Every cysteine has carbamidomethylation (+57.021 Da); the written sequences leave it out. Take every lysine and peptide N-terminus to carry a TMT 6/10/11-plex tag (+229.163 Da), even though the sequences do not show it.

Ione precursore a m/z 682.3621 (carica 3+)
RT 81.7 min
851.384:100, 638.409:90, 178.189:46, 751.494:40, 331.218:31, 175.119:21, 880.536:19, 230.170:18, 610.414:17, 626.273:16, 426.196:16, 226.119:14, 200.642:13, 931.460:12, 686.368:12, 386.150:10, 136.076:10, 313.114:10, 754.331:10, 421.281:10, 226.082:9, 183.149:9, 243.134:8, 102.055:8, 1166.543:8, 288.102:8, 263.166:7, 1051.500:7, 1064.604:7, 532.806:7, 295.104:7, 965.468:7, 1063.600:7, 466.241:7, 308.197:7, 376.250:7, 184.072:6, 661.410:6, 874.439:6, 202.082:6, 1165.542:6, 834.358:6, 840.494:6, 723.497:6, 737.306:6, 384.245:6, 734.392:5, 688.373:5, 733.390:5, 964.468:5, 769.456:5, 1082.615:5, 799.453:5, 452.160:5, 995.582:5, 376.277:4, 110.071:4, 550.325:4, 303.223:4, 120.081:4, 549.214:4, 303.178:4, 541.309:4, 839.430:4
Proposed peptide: TPPLLENSLPQCYQR (prob. 99%)
Mods: only the fixed ones
Error: +1.5 ppm
Cleavages seen: 12 of 14
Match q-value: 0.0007
Protein: Zinc transporter 7 (SLC30A7, Q8NEW0)
Position in protein: 297-311
Measured neutral mass: 2044.064 Da
Order taken from the database: P2-L4
Peak assignments:
mz,ion
102.055,Imm-E
136.076,Imm-Y
175.119,y1
184.072,internal NS-H2O
202.082,internal NS
226.119,internal PQ
230.170,intact tag
243.134,internal LE
303.178,y2
303.223,a1
308.197,internal PPL
331.218,b1
386.150,internal PQC
421.281,internal PPLL
426.196,y6²⁺
452.160,internal QCY
466.241,y3
549.214,internal PQCY
550.325,internal PPLLE
610.414,a4
626.273,y4
638.409,b4
723.497,a5
737.306,y5-NH3
751.494,b5
754.331,y5
834.358,y6-NH3
851.384,y6
880.536,b6
964.468,y7
1051.500,y8
1063.600,b8-H2O
1064.604,b8-H2O M+1
1165.542,y9
1166.543,y9 M+1

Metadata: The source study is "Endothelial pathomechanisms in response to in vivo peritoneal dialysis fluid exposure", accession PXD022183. The sample was obtained from Homo sapiens. Proteins were digested with trypsin. The instrument was Q Exactive, and the fragmentation method was HCD.